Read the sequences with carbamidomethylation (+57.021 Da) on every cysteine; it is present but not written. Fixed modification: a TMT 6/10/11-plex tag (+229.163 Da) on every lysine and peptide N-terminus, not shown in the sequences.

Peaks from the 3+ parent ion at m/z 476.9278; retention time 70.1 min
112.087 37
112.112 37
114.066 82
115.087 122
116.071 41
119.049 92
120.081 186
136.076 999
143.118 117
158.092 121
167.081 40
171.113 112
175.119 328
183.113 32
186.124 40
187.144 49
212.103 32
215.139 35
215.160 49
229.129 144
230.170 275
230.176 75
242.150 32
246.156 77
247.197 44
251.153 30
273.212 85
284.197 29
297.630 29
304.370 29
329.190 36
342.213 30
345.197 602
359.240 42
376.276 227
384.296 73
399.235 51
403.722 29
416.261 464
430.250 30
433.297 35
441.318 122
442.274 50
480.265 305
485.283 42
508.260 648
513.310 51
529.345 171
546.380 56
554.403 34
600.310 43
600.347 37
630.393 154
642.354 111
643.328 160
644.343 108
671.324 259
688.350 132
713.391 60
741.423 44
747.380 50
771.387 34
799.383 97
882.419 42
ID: DYYQTLGLAR
Probability: 99%
Share of listed intensity explained: 70%
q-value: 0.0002
From protein: DnaJ homolog subfamily B member 1 (DNAJB1, P25685)
Residues: 4-13
Organism: Homo sapiens
Neutral mass: 1427.762 Da
Order taken from the database: none
Assignments:
y1 175.119
y2 246.156
y3 359.240
y4 416.261
y5 529.345
y6 630.393
b1 345.197
b2 508.260
b3 671.324
b4 799.383
y1-NH3 158.092
y2-NH3 229.129
y3-NH3 342.213
y4-NH3 399.235
y7-NH3 741.423
b5-H2O 882.419
a2 480.265
a3 643.328
a4 771.387
int LG-CO 143.118
int LG 171.113
int TL-CO 187.144
int TL 215.139
int GLA 242.150
int LGL 284.197
imm. R-NH3 112.087
imm. Y 136.076
tag ion 230.170

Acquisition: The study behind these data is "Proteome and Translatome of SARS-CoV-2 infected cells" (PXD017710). The sample derives from Homo sapiens. Proteins were cut into peptides with trypsin. Spectra were acquired by HCD fragmentation; the instrument was Q Exactive HF.